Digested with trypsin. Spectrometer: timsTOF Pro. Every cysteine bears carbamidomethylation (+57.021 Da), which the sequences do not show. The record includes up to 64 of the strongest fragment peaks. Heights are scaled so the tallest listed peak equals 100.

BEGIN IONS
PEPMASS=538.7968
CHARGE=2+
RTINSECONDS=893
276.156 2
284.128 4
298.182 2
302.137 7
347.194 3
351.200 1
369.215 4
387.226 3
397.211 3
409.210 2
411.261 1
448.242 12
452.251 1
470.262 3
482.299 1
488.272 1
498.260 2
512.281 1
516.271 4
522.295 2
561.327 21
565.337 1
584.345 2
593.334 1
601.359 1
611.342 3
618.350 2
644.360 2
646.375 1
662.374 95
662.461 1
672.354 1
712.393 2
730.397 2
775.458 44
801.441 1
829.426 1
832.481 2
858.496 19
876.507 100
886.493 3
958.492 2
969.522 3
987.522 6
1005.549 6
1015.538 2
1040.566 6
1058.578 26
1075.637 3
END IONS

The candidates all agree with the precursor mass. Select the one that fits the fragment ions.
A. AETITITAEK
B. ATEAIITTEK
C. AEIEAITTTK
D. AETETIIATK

It's A: AETITITAEK. For the b and y ions, the match counts are 12 for A, 5 for B, 3 for C and 5 for D.

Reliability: 99%
Marked peaks: 876.507 y8, 662.374 y6, 775.458 y7, 561.327 y5, 858.496 y8-H2O, 448.242 y4, 302.137 b3, 1005.549 y9, 516.271 b5, 284.128 b3-H2O, 397.211 b4-H2O, 347.194 y3, 611.342 b6-H2O, 387.226 internal TITA, 498.260 b5-H2O, 712.393 b7-H2O, 276.156 y2, 644.360 y6-H2O, 730.397 b7, 488.272 a5, 801.441 b8